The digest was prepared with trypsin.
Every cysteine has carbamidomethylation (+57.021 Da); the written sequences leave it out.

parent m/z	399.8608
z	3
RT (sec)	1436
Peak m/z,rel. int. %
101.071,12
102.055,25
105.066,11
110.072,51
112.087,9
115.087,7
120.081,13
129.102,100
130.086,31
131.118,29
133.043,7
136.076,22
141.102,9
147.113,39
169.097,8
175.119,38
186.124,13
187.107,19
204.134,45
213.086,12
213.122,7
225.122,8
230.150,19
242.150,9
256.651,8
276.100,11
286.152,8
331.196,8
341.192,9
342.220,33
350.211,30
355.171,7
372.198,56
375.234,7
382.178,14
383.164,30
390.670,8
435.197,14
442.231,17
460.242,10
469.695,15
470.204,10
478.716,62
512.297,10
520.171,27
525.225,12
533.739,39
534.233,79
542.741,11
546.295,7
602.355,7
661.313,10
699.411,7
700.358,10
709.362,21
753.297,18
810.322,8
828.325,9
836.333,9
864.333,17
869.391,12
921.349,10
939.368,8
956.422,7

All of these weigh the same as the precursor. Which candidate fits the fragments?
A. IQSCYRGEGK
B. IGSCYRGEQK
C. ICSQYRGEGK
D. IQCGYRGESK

IQSCYRGEGK, choice A.

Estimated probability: 99%
Fragment assignments:
- 147.11: y1+
- 204.13: y2+
- 546.30: y5+
- 709.36: y6+
- 869.39: y7+
- 435.20: y7++
- 956.42: y8+
- 478.72: y8++
- 542.74: y9++
- 242.15: b2+
- 129.10: y1-H2O+
- 130.09: y1-NH3+
- 186.12: y2-H2O+
- 187.11: y2-NH3+
- 470.20: y8-NH3++
- 533.74: y9-H2O++
- 534.23: y9-NH3++
- 225.12: b2-NH3+
- 101.07: imm. Q
- 102.06: imm. E
- 112.09: imm. R-NH3
- 133.04: imm. C(cam)
- 136.08: imm. Y